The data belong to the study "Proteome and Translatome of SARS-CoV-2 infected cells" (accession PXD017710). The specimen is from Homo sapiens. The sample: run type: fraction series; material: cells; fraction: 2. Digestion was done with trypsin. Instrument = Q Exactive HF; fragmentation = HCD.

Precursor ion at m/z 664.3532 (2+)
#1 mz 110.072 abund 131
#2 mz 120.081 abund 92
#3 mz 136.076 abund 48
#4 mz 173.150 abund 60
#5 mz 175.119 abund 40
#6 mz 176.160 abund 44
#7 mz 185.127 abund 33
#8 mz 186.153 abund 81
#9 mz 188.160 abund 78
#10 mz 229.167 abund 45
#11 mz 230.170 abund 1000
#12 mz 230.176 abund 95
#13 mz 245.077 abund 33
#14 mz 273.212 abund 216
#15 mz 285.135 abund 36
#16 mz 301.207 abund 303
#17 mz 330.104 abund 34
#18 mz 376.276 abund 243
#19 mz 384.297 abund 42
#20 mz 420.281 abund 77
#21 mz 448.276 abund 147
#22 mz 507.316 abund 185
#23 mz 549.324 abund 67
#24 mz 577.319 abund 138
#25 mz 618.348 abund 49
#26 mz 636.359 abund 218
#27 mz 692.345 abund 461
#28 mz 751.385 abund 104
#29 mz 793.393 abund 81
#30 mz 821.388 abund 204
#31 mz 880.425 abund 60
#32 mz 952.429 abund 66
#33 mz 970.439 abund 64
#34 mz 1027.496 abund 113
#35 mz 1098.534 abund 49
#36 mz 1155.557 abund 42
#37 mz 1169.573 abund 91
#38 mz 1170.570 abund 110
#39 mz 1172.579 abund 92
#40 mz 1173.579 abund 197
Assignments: {"Imm-F": 120.081, "whole tag": 230.170, "int ED": 245.077, "a1": 273.212, "b1": 301.207, "y1": 376.276, "a2": 420.281, "b2": 448.276, "y2": 507.316, "a3": 549.324, "b3": 577.319, "y3-H2O": 618.348, "y3": 636.359, "b4": 692.345, "y4": 751.385, "a5": 793.393, "b5": 821.388, "y5": 880.425, "b6": 952.429, "y6": 1027.496}
Proposed peptides:
1. [TMT6plex]-AFEDEMK[TMT6plex] (99%)
Calculated monoisotopic mass: 1326.6895 Da; Precursor error: +1.7 ppm; Intensity explained: 73%; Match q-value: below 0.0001; Protein match: eIF5-mimic protein 1 (BZW2, Q9Y6E2); Protein positions: 128-134; Species: Homo sapiens; Residues whose order the peaks leave open: none